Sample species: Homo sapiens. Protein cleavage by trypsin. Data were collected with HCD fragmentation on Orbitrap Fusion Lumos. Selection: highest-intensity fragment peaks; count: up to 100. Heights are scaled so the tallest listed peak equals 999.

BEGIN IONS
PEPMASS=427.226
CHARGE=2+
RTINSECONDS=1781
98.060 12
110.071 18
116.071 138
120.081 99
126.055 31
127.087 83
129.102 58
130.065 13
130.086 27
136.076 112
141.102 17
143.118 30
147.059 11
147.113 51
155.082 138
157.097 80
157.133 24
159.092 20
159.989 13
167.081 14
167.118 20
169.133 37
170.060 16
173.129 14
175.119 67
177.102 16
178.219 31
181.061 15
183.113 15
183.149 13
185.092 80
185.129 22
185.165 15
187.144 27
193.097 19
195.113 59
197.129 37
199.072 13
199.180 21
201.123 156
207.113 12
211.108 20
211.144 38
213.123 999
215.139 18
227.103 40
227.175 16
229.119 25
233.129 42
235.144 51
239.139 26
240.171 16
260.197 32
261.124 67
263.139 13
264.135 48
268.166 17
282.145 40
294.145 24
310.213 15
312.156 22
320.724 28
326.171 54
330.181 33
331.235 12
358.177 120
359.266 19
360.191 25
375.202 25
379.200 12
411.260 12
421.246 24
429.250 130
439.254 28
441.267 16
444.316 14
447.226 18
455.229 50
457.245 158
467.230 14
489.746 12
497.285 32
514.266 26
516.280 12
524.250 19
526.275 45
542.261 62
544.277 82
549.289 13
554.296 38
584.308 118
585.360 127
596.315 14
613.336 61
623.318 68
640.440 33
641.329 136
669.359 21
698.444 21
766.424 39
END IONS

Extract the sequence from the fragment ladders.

A precursor at m/z 427.226 with charge 2+ means a neutral mass of 852.437 Da.

y-ion ladder, read starting at the C-terminus, from H2O plus a proton (19.018):
y1 116.071: +97.053 = P
y2 213.123: +97.052 = P
y? 669.359: +456.236 = unidentified residues
Step from the final y ion to the whole peptide (MH+): 184.09 = a gap that may be P + S (this step gives no order)

The b ions, taken from the N-terminus, build up from a proton (1.007):
b2 185.092: +184.085 = a gap that may be P + S (this step gives no order)
b3 282.145: +97.053 = P
b4 379.200: +97.055 = P
b5 542.261: +163.061 = Y
b6 641.329: +99.068 = V
Step from the final b ion to the whole peptide (MH+ - H2O): 194.11 = maybe P + P

That gives {184.085}PPYVPP; these steps do not settle the rest.

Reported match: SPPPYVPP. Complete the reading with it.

184.085 = SP (calculated 184.085)
Whole peptide: calculated 852.438 Da, measured 852.437.

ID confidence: firm, 99%
Annotation:
y1 +P 116.07
y2 +P 213.12
y6 669.36
b2 +SP 185.09
b3 +P 282.15
b4 +P 379.20
b5 +Y 542.26
b6 +V 641.33
y1-H2O 98.06
y2-H2O 195.11
y4-H2O 457.25
b2-H2O 167.08
b3-H2O 264.14
b5-H2O 524.25
b6-H2O 623.32
a2 157.10
a5 514.27
a6 613.34
internal-PPY 358.18
internal-PYV 360.19
internal-PPPY 455.23
internal-PPPYV 554.30
Y immonium 136.08